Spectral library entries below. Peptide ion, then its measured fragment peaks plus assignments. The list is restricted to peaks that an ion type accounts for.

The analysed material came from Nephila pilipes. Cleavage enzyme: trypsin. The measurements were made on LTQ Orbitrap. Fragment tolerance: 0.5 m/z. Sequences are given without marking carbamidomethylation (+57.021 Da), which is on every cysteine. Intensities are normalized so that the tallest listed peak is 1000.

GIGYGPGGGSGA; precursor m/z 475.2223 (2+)
[
228.0=35 b3;
348.2=71 y5;
363.1=220 a4;
391.1=612 b4;
405.1=29 y6;
448.2=123 b5;
466.2=331 p-H2O^2;
502.3=177 y7;
545.4=26 b6;
559.2=1000 y8;
584.2=46 b7-H2O;
602.4=66 b7;
659.4=39 b8;
716.2=23 b9;
722.4=126 y9;
779.2=56 y10;
803.4=58 b10;
860.2=21 b11
]
Match confidence: 0.99

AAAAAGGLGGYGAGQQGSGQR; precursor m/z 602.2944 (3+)
[
175.2=48 y1;
356.3=210 b5;
360.1=167 y3;
380.7=39 y7^2;
409.3=90 y8^2;
413.1=117 b6;
447.5=110 y4;
473.3=87 y10^2;
487.3=65 y5-NH3;
495.0=102 b13^2;
504.4=1000 y5;
523.2=115 b14^2;
554.8=113 y11^2;
583.2=724 y12^2 or b8;
587.3=108 b15^2;
611.9=34 y13^2;
632.4=461 y6;
640.2=131 b9;
651.2=446 b16^2;
659.6=129 y14-H2O^2;
668.6=79 y14^2;
679.8=226 b17^2;
697.1=175 y15^2;
714.5=34 b18-H2O^2;
723.6=224 b18^2;
725.5=715 y16^2;
751.8=115 b19^2 or y17-H2O^2;
760.7=245 y17^2 or y7;
796.3=171 y18^2;
800.5=36 y8-NH3;
817.4=181 y8;
860.4=192 b11;
917.4=204 b12;
918.4=33 b12 iso1;
945.4=74 y10;
988.7=187 b13;
1045.6=89 b14;
1155.6=43 b15-H2O;
1173.4=100 b15;
1663.0=254 y19
]
Match confidence: 0.99

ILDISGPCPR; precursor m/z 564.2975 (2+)
[
199.2=26 a2;
227.1=74 b2;
272.2=96 y2;
342.2=112 b3;
427.2=150 a4;
455.1=141 b4;
529.3=341 y4;
530.3=32 y4 iso1;
542.0=302 b5;
555.5=358 p-H2O^2;
586.4=613 y5;
587.5=64 y5 iso1;
599.2=191 b6;
673.3=1000 y6;
786.3=132 y7;
838.4=35 b8-H2O;
856.2=98 b8;
901.4=855 y8
]
Match confidence: 0.99